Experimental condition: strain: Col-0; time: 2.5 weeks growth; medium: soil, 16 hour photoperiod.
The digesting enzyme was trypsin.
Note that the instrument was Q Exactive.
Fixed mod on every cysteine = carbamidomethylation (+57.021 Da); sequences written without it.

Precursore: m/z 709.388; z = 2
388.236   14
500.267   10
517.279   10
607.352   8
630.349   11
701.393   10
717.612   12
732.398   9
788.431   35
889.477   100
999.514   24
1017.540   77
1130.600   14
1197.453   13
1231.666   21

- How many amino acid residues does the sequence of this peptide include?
  It has 14 residues.

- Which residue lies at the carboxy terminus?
  R, arginine.

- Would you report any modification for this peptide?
  No modifications to list.

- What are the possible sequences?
  SVTLQTSALEGGVR - 99%

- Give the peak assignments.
  * 388.236 = y4
* 500.267 = y10-H2O^2
* 517.279 = y5
* 630.349 = b6
* 701.393 = y7
* 788.431 = y8
* 889.477 = y9
* 999.514 = y10-H2O
* 1017.540 = y10
* 1130.600 = y11
* 1231.666 = y12

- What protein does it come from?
  Probable ribose-5-phosphate isomerase 4, chloroplastic (RPI4, Q9FI13), residues 275 to 288 (shared; other genes: 1).

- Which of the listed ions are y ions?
  y4, y5, y7, y8, y9, y10, y11 and y12.